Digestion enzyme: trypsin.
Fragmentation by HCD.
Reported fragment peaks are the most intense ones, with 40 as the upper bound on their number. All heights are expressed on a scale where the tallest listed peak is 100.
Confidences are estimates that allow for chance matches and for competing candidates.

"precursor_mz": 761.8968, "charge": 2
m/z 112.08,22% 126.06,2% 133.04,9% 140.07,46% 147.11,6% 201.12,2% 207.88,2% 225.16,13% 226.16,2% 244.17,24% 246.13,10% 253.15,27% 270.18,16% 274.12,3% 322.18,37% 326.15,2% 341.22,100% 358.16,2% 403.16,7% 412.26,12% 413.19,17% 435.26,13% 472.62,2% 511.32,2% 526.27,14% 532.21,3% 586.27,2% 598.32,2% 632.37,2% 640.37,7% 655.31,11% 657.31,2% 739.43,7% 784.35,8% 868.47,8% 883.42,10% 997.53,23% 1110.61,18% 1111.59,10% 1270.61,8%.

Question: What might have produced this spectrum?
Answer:
1. [Acetyl]-PLC[Carbamidomethyl]IEEVEVAPPK (99%)

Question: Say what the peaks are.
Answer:
mz,ion
147.11,y1 +K
244.17,y2 +P
341.22,y3 +P
412.26,y4 +A
511.32,y5 +V
640.37,y6 +E
739.43,y7 +V
868.47,y8 +E
997.53,y9 +E
1110.61,y10 +I
140.07,b1 +[Acetyl]-P
253.15,b2 +L
413.19,b3 +C[Carbamidomethyl]
526.27,b4 +I
655.31,b5 +E
784.35,b6 +E
883.42,b7 +V
112.08,a1
225.16,a2
246.13,internal LC[Carbamidomethyl]-28
274.12,internal LC[Carbamidomethyl]
358.16,internal EEV
403.16,internal C[Carbamidomethyl]IE
532.21,internal C[Carbamidomethyl]IEE
133.04,imm(C(cam))

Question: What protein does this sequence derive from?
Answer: All-trans-retinol dehydrogenase [NAD(+)] ADH4 (ADH4, P08319), residues 21 to 33.